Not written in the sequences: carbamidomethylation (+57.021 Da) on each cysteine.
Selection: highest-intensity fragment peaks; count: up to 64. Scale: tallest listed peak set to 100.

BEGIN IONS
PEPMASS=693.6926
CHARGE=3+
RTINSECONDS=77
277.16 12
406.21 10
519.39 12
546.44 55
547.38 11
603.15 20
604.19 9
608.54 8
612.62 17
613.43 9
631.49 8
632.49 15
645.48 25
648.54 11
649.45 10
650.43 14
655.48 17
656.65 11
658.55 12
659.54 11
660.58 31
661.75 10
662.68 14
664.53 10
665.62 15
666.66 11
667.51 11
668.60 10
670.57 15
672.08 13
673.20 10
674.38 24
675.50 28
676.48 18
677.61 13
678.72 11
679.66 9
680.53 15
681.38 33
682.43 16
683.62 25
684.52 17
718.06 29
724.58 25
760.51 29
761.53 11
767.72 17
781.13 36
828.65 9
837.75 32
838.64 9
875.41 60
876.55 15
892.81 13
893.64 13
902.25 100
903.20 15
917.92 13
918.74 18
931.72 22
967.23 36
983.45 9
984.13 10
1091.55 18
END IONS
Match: IYELLDKTDIDDVSQLAK [confident, 99%]
Mods: none
Chemical formula: C92H151N21O33
Calculated monoisotopic mass: 2078.0783 Da
Intensity explained: 46%
Backbone bonds with an ion: 11 of 17
Order taken from the database: D6-D9, I10-D11, S14-L16
Annotated peaks: b2 at 277.16, b3 at 406.21, b4 at 519.39, y5 or b9 2+ at 546.44, b10 2+ or y11 2+ at 603.15, b5 at 632.49, y6 at 645.48, b11 2+ at 660.58, b12 2+ at 718.06, y13 2+ at 724.58, y7 at 760.51, y7 13C at 761.53, b13 2+ at 767.72, y14 2+ at 781.13, y15 2+ at 837.75, y16 2+ at 902.25, b16 2+ at 931.72, b17 2+ at 967.23, y17 2+ at 983.45, b9 at 1091.55

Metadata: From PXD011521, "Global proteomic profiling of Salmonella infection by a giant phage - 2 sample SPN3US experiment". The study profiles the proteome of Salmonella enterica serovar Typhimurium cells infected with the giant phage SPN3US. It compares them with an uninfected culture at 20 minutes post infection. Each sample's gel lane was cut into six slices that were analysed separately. The sample was digested using trypsin. The mass spectrometer was LTQ Orbitrap Velos. Fragment masses are of low resolution, good to about 0.5 m/z.